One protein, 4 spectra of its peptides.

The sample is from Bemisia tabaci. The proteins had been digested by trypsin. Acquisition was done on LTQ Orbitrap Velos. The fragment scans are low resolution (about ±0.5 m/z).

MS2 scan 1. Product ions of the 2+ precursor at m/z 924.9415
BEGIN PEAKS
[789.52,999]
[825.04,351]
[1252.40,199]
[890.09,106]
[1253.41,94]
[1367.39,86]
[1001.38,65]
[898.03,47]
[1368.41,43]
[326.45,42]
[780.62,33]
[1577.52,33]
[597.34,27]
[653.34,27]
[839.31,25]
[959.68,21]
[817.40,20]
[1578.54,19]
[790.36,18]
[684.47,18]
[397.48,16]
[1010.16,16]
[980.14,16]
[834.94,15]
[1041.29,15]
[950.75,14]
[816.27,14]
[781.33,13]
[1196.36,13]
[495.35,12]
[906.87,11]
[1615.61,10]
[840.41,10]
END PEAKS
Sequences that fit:
- SLAPIDPNSDWSANFSK, 0.99
Ion assignments: 789.52 y14++; 825.04 y15++; 1252.40 y11+; 1253.41 y11+ iso1; 1367.39 y12+; 1368.41 y12+ iso1; 1577.52 y14+; 597.34 b6+; 653.34 y6+; 839.31 y7+; 1578.54 y14+ iso1; 1196.36 b11+; 1615.61 b15+; 840.41 y7+ iso1

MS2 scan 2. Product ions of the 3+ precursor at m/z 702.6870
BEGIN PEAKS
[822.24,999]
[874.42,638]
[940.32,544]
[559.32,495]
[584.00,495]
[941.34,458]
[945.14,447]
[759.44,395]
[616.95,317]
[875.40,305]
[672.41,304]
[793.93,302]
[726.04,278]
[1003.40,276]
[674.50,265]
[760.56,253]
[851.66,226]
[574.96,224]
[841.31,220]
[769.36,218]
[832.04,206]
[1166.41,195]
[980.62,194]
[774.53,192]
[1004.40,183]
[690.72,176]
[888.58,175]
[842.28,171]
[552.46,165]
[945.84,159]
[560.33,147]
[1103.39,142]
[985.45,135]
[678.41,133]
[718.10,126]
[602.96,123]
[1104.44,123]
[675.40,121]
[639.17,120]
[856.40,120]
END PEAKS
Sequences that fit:
- AKYWEYVYEDSLDLIAK, 0.99
Ion assignments: 874.42 y8+; 940.32 b7+; 559.32 y5+; 584.00 y10++; 945.14 b15++; 759.44 y7+; 616.95 b9++; 875.40 y8+ iso1; 672.41 y6+; 1003.40 y9+; 674.50 b10++; 760.56 y7+ iso1; 841.31 b6+; 832.04 b13++; 1166.41 y10+; 980.62 b16++; 774.53 b12++; 1004.40 y9+ iso1; 888.58 b14++; 552.46 b8++; 560.33 y5+ iso1; 1103.39 b8+; 985.45 y9-H2O+; 678.41 b5+; 1104.44 b8+ iso1; 856.40 y8-H2O+

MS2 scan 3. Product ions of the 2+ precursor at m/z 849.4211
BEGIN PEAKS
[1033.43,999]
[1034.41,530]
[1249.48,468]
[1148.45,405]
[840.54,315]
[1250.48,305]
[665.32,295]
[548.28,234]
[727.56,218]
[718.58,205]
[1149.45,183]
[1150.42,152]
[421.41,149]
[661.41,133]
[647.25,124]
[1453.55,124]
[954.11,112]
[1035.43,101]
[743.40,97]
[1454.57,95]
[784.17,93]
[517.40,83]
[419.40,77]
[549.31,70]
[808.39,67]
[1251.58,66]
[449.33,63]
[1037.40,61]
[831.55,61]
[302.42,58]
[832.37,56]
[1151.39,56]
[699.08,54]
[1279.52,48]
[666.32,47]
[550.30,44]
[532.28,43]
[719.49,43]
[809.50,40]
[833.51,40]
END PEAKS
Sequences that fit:
- MLGFTDPQFIELMR, 0.99
Ion assignments: 1033.43 y8+; 1034.41 y8+ iso1; 1249.48 y10+; 1148.45 y9+; 840.54 prec-H2O++; 1250.48 y10+ iso1; 665.32 b6+; 548.28 y4+; 727.56 y12++; 1149.45 y9+ iso1; 661.41 y5+; 647.25 b6-H2O+; 1453.55 y12+; 1454.57 y12+ iso1; 784.17 y13++; 517.40 y8++; 419.40 y3+; 549.31 y4+ iso1; 808.39 y6+; 449.33 b4+; 1037.40 b9+; 699.08 y11++; 1279.52 b11+; 666.32 b6+ iso1; 532.28 b5-H2O+; 809.50 y6+ iso1

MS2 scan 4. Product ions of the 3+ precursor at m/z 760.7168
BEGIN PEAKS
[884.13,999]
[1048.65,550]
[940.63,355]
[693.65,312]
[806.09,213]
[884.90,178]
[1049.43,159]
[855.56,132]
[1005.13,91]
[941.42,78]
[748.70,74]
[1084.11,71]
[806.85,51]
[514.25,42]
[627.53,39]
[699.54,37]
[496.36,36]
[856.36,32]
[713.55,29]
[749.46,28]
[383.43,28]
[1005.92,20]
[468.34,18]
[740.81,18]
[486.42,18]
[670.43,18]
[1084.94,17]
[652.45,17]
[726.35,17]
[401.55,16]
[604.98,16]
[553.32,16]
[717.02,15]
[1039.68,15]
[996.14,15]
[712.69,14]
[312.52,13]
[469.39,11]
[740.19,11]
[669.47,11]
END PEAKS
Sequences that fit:
- LASEIGVDASEDQIKEYVWK, 0.99
Ion assignments: 884.13 y15++; 1048.65 y18++; 940.63 y16++; 806.09 y13++; 855.56 y14++; 1005.13 y17++; 748.70 y12++; 1084.11 y19++; 514.25 b5+; 627.53 y16+++; 699.54 y18+++; 496.36 b5-H2O+

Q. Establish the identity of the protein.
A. Citrate synthase (BEMITA_LOCUS7857, A0A7S5HG23).

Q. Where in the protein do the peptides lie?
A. AKYWEYVYEDSLDLIAK (194-210), SLAPIDPNSDWSANFSK (228-244), MLGFTDPQFIELMR (245-258), LASEIGVDASEDQIKEYVWK (317-336).

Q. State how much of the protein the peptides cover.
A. 15% of the protein: 68 of 467 residues.